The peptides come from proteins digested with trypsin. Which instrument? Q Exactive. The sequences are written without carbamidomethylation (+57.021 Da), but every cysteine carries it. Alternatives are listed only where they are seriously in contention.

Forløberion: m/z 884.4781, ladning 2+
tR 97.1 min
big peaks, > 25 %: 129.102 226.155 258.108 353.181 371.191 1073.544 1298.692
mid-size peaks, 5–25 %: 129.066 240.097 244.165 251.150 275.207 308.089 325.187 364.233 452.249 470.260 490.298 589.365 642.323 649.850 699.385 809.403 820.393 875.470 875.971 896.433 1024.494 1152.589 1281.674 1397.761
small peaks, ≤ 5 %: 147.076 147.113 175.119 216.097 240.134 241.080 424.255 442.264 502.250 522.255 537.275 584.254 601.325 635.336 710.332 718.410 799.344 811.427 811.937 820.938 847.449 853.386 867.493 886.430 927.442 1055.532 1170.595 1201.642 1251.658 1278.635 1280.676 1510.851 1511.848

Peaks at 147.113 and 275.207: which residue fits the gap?
The gap is 128.094, which matches lysine (K), residue mass 128.095.

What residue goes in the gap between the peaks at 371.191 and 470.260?
Taking the difference yields 99.069, in agreement with valine (V), residue mass 99.068.

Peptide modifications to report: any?
No, there is none to report.

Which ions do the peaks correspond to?
129.102  y1-H2O
147.113  y1
216.097  internal-SQ
226.155  internal-PK
240.097  b2-H2O
241.080  b2-NH3
258.108  b2
275.207  y2
353.181  b3-H2O
371.191  b3
442.264  a4
452.249  b4-H2O
470.260  b4
490.298  y4
537.275  y9++
584.254  internal-PEEEV
589.365  y5
601.325  y10++
649.850  y11++
699.385  y12++
710.332  internal-PKPEEE
718.410  y6
811.427  b14++
847.449  y7
875.470  precursor-H2O++
875.971  precursor-H2O++ M+1
1055.532  y9-H2O
1073.544  y9
1201.642  y10
1280.676  y11-H2O
1281.674  y11-NH3
1298.692  y11
1397.761  y12
1510.851  y13
1511.848  y13 M+1

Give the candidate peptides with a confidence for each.
EQIVPKPEEEVSQKK (confidence 99%)

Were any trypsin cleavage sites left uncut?
1, C-terminal to K14.

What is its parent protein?
Large ribosomal subunit protein uL22 (rpl17, Q7T1K0), residues 154 to 168.